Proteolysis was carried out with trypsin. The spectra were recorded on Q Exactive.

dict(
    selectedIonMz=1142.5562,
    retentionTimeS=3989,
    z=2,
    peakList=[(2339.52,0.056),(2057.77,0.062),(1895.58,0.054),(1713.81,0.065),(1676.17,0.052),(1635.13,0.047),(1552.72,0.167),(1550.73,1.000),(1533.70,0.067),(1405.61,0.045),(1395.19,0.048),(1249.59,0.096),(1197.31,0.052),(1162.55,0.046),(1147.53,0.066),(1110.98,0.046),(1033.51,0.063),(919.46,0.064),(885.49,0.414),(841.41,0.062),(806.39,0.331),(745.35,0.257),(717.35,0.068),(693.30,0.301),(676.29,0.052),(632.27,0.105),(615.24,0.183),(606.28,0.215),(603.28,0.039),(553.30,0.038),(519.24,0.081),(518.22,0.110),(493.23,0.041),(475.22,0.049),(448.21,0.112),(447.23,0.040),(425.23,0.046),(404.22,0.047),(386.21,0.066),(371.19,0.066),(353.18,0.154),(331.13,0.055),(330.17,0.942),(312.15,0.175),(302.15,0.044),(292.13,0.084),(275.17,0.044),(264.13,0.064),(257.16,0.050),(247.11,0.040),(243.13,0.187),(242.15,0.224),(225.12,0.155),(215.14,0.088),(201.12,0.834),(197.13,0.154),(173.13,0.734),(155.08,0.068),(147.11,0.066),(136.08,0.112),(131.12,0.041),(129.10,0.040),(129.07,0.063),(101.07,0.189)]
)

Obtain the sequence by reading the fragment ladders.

With m/z 1142.5562 and charge 2+, the precursor has a neutral mass of 2283.098 Da.

Beginning at water plus a proton (19.018), read the y ions from the C-terminus:
y1 147.11: +128.09 = K
y2 275.17: +128.06 = Q
y3 404.22: +129.05 = E
y4 519.24: +115.02 = D
y5 606.28: +87.04 = S
y6 693.30: +87.02 = S
y7 806.39: +113.09 = L/I
y8 919.46: +113.07 = L/I
y9 1033.51: +114.05 = N
y10 1162.55: +129.04 = E
y11 1249.59: +87.04 = S
y ion 1550.73: +301.14 = an open gap
y ion 1713.81: +163.08 = Y
End of the y ladder to MH+: 570.30 = an open gap

Take a proton (1.007) as the start and read the b series from the N-terminus:
b2 201.12: +200.11 = a gap that could be L/I + S, or T + V
b3 330.17: +129.05 = E

Between the cleavages of b 330.17 and y 1713.81, by the precursor mass: 241.13 = a gap that could be L/I + Q

These singly charged ions give only part of the sequence: <200.11>E<241.13>Y<301.14>SENLLSSDEQK. Leu and Ile weigh the same, so both are written L.

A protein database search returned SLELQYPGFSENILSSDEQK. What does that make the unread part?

200.11 Da is SL, whose residues add up to 200.116.
241.13 Da is LQ, whose residues add up to 241.143.
301.14 Da is PGF, whose residues add up to 301.143.
Peptide mass: 2283.091 Da (calculated).

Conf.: 99%
Peak labels:
101.07  Imm-Q
129.10  y1-H2O
136.08  Imm-Y
147.11  y1
155.08  internal-PG
173.13  a2
201.12  b2
215.14  internal-LE-CO
225.12  internal-LE-H2O
242.15  internal-LQ
243.13  internal-LE
257.16  y2-H2O
264.13  internal-QY-CO
275.17  y2
292.13  internal-QY
302.15  internal-PGF
312.15  b3-H2O
330.17  b3
331.13  internal-SEN
353.18  internal-ELQ-H2O
371.19  internal-ELQ
386.21  y3-H2O
404.22  y3
425.23  b4-H2O
518.22  internal-PGFSE
519.24  y4
553.30  b5-H2O
606.28  y5
632.27  internal-PGFSEN
676.29  y6-NH3
693.30  y6
717.35  b6-NH3
806.39  y7
919.46  y8
1033.51  y9
1162.55  y10
1249.59  y11
1533.70  y14-NH3
1550.73  y14
1713.81  y15